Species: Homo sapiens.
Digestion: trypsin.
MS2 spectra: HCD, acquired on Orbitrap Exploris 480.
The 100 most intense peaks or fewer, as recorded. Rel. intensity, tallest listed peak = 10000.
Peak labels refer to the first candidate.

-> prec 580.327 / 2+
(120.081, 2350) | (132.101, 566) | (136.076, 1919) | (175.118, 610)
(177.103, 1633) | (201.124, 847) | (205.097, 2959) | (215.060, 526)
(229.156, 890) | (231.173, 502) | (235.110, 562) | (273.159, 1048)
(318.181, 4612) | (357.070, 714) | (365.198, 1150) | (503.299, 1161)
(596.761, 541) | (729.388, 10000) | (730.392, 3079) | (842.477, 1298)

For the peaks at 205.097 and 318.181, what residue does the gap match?
The two peaks differ by 113.084; this matches leucine or isoleucine (L/I), residue mass 113.084.

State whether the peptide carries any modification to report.
Nope.

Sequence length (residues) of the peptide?
Its length is 10 residues.

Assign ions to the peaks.
175.118 → y1
503.299 → y4
729.388 → y6
365.198 → y6++
842.477 → y7
205.097 → b2
318.181 → b3
177.103 → a2
120.081 → imm F
730.392 → y6 M+1

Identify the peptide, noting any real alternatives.
GFLLPESQIR 99%

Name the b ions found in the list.
b2 and b3.

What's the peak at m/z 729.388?
Peak m/z 729.388 -> y6: the last 6 residues (PESQIR), charge 1+.